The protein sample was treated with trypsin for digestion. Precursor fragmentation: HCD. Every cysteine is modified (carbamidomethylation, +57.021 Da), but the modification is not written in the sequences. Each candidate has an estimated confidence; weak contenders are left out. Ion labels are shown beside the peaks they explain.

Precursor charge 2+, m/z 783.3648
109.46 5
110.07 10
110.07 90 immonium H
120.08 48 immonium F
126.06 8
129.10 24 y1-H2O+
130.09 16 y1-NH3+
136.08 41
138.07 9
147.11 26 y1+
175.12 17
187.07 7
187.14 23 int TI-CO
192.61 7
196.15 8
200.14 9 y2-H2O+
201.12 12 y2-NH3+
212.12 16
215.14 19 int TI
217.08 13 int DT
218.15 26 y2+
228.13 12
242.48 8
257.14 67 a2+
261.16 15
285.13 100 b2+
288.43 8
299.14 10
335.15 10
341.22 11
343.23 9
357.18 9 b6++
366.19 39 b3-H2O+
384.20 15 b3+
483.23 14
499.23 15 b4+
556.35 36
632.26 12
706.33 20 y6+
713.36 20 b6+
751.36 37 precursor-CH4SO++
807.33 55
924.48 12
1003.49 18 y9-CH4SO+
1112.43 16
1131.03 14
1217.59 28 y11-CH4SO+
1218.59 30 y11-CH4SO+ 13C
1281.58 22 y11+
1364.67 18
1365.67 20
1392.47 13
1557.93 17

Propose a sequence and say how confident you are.
HFVDTIM(ox)TEEEAK
Probability: 99%

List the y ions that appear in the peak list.
y1, y2, y6 and y11.

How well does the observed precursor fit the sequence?
Calculation gives m/z 783.3612, hence an error of +4.5 ppm.

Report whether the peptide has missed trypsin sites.
There are none.